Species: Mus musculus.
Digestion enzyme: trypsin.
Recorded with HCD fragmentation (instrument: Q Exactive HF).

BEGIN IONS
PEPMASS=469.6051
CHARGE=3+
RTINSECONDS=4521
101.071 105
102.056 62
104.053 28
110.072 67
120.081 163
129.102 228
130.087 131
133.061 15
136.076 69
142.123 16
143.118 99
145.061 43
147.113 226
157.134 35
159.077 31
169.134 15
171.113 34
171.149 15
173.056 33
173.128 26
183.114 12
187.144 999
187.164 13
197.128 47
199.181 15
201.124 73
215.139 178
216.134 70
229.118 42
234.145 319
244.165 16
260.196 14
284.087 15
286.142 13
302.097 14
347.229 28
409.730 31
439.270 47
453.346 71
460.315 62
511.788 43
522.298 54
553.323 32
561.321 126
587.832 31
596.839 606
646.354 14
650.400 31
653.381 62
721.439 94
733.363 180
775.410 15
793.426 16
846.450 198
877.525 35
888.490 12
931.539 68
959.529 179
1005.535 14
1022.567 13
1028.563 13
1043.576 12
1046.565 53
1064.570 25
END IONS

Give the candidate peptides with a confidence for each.
TLAVSRFGDLISK
Match confidence: confident
Also possible: none in contention

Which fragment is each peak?
immonium F 120.081
y1-H2O 129.102
y1-NH3 130.087
internal AV-CO 143.118
internal GD-CO 145.061
y1 147.113
internal AV 171.113
internal GD 173.056
internal IS-CO 173.128
internal IS-H2O 183.114
a2 187.144
b2-H2O 197.128
internal IS 201.124
b2 215.139
y2-H2O 216.134
internal DL 229.118
y2 234.145
internal GDL 286.142
y3 347.229
y4 460.315
y9++ 511.788
y10++ 561.321
y11-H2O++ 587.832
y11++ 596.839
y12++ 653.381
y9-NH3 1005.535
y9 1022.567